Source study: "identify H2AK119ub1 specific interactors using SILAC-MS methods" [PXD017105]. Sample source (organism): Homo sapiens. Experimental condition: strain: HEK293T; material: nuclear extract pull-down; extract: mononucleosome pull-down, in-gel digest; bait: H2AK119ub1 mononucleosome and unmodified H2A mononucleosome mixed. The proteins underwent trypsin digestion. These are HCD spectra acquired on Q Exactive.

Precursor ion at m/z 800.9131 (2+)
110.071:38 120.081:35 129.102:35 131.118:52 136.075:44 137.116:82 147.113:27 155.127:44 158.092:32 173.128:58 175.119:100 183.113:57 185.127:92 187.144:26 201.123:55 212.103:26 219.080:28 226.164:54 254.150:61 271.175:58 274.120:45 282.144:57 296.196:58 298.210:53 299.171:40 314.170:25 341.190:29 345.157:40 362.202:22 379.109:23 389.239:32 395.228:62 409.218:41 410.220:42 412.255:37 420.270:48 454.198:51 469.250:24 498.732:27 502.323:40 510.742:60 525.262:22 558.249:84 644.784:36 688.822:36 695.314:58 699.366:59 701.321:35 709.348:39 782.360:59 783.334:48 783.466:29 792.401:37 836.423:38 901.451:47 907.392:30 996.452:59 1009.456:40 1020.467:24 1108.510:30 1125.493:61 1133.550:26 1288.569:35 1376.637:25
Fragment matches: 110.071 imm H, 120.081 imm F, 137.116 y1-H2O, 155.127 y1, 226.164 y2, 454.198 b7++, 510.742 b8++, 558.249 b4, 695.314 b5, 792.401 p-NH3++, 907.392 b7, 1020.467 b8, 1133.550 b9
Rank 1: FR[Label:13C(6)15N(4)]EDHPDLIQNAK[Label:13C(6)15N(2)]
Confidence: 0.99
Other contenders: n/a
Chemical formula: C57[13C]12H107N15[15N]6O22 | Cleavages seen: 7 of 12 | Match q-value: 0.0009 | Source protein: Nucleolar transcription factor 1 (UBTF, P17480) | Residues: 179-191 | Observed mass: 1599.812 Da | Order not shown by the fragments: F1-D4, P6-D7, Q10-N11